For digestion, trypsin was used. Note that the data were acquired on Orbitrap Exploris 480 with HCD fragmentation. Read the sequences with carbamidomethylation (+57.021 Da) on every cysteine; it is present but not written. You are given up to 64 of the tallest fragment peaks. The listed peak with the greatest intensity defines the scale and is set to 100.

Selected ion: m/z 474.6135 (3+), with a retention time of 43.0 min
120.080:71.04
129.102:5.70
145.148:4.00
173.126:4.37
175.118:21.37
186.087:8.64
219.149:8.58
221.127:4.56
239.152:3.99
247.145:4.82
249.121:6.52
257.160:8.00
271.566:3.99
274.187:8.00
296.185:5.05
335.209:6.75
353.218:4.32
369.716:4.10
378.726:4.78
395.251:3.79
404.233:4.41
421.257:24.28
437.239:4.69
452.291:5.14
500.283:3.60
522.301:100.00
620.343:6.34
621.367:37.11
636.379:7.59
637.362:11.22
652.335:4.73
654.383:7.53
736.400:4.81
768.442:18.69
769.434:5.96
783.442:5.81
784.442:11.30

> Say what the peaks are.
y1 +R (175.118); y2 +V (274.187); y3 +F (421.257); y4 +T (522.301); y5 +V (621.367); y6 +F (768.442); b2 +QK (257.160); b6 (654.383); y3-NH3 (404.233); b2-H2O (239.152); b2-H2O 2+ (120.080); b3-NH3 (353.218); b4-NH3 (452.291); b6-H2O (636.379); b6-NH3 (637.362); b7-H2O (783.442); b7-NH3 (784.442); int GQ (186.087); int FV-CO (219.149); int TF-CO (221.127); int FV (247.145); int TF (249.121)

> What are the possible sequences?
  QKLVGQFVTFVR	99%